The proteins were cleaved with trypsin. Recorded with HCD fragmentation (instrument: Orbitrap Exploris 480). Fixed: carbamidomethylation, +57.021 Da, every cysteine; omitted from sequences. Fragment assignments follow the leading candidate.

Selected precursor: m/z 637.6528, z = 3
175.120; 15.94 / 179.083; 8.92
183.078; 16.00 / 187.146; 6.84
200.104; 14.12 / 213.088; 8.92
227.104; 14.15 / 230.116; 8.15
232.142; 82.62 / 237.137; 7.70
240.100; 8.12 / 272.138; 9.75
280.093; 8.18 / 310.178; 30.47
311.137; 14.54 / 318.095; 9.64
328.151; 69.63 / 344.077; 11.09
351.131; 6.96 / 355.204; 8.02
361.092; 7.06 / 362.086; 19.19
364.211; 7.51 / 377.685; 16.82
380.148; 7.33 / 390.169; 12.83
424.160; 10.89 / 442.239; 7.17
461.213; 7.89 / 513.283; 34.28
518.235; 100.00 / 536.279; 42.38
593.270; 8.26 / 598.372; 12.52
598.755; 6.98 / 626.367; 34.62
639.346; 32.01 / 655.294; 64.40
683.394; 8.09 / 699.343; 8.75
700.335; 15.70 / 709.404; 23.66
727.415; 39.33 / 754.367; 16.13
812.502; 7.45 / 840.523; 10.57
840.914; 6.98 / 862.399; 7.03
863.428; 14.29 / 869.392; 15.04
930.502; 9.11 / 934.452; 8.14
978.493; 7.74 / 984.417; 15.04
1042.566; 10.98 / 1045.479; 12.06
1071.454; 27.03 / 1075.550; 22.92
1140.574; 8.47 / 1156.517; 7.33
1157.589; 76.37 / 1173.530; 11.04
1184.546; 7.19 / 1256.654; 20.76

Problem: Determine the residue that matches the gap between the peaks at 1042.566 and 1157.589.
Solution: Gap of 115.023 observed, consistent with residue mass 115.027 for aspartate (D).

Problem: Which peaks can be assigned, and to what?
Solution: y1 (175.12) | y2 (232.14) | internal VH (237.14) | b2 (272.14) | internal SN[Deamidated]D (318.10) | y6 2+ (328.15) | b7-H2O 2+ (355.20) | b7 2+ (364.21) | y7 2+ (377.69) | internal HGND (424.16) | b4 (442.24) | y4 (461.21) | b5 (513.28) | y5 (518.24) | a6 (598.37) | b6 (626.37) | y6 (655.29) | b7-H2O (709.40) | b7 (727.42) | y7 (754.37) | y8 (869.39) | y9 (984.42) | b10 (1042.57) | y10 (1071.45) | b11 (1157.59) | y11 (1184.55) | b12 (1256.65)

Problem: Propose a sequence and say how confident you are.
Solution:
  RDGLALTLSN[Deamidated]DVHGNDGR (99%)

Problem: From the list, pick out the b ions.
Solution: b2, b4, b5, b6, b7, b10, b11 and b12.

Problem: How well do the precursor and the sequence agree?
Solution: The mass error is +6.5 ppm, as the calculated m/z is 637.6487.